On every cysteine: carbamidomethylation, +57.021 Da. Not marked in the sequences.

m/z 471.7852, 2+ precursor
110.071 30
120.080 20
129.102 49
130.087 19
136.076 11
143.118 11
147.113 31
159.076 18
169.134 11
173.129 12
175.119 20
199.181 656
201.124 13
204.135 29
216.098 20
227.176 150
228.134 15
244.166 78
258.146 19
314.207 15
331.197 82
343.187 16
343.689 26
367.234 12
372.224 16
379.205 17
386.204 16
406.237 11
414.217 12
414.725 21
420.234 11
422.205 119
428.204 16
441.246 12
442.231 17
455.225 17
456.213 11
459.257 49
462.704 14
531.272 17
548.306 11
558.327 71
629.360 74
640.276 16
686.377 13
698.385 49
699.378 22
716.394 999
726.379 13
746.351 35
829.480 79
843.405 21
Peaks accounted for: 147.113 is y1 +K; 244.166 is y2 +P; 331.197 is y3 +S; 459.257 is y4 +Q; 558.327 is y5 +V; 629.360 is y6 +A; 716.394 is y7 +S; 829.480 is y8 +I; 227.176 is b2 +LI; 314.207 is b3 +S; 129.102 is y1-H2O; 130.087 is y1-NH3; 441.246 is y4-H2O; 442.231 is y4-NH3; 698.385 is y7-H2O; 406.237 is y8-H2O²⁺; 367.234 is b4-H2O; 199.181 is a2; 159.076 is internal SA; 173.129 is internal IS-CO; 201.124 is internal IS; 216.098 is internal QS; 228.134 is internal VQ; 258.146 is internal SAV; 386.204 is internal SAVQ
Top candidate: LISAVQSPK
Reliability: very high
Elemental formula: C42H75N11O13; Monoisotopic mass: 941.5546 Da; Error: +1.3 ppm; Intensity explained: 82%; Bond coverage: 8 of 8; Protein: Nascent polypeptide-associated complex subunit alpha, muscle-specific form (Naca, P70670); Location: 802-810; Measured neutral mass: 941.556 Da; Order taken from the database: none

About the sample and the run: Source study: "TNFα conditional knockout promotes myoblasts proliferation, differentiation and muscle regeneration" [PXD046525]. Taxon: Mus musculus. Sample conditions: material: primary myoblasts; genotype: floxed control (Tnf flox); time: 2 days differentiation; extract: cytoplasmic protein fraction. Peptides were produced with trypsin as the protease. Precursors were fragmented using HCD; instrument: Orbitrap Exploris 480.